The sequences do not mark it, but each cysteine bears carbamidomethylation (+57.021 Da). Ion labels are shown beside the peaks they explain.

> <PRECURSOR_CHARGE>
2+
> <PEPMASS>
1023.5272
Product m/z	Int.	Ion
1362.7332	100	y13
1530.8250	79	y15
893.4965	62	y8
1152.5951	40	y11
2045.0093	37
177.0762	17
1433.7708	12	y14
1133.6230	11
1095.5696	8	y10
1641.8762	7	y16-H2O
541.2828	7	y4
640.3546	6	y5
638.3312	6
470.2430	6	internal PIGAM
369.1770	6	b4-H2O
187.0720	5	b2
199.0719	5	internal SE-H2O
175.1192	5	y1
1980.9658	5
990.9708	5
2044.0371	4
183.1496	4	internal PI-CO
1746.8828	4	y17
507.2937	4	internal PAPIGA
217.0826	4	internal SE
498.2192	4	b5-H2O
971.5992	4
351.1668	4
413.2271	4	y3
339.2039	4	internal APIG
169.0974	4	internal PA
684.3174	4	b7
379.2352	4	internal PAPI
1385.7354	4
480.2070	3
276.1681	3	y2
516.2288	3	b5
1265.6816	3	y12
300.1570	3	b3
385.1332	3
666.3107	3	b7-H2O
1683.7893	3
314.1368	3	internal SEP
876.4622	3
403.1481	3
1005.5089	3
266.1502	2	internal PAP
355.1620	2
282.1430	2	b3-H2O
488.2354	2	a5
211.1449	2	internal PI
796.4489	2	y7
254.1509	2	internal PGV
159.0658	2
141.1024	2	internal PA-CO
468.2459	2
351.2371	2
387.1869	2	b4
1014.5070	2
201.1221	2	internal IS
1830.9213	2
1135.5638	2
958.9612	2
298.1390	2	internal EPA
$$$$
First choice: EGISEPAPIGAMPGVVQHTR
Reliability: 99%
Alternative assignments: none found
Formula: C88H144N26O28S; Calculated monoisotopic mass: 2045.0364 Da; Precursor mass error: +1.7 ppm; Intensity explained: 76%; Backbone bonds with an ion: 16 of 19; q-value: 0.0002; From protein: Delta-aminolevulinic acid dehydratase (hemB, A0ABY3Z387); Order taken from the database: E1-G2, A11-M12, G14-V15

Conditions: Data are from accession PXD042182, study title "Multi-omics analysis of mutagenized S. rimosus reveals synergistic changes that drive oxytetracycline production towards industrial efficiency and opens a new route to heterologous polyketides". The sample was obtained from Streptomyces rimosus subsp. rimosus. Conditions of this sample: material: cells. The proteins were cleaved with trypsin. Measurements were performed with Q Exactive HF as the instrument. Multiply charged fragments may be listed at their singly charged m/z, since the data were charge-deconvoluted.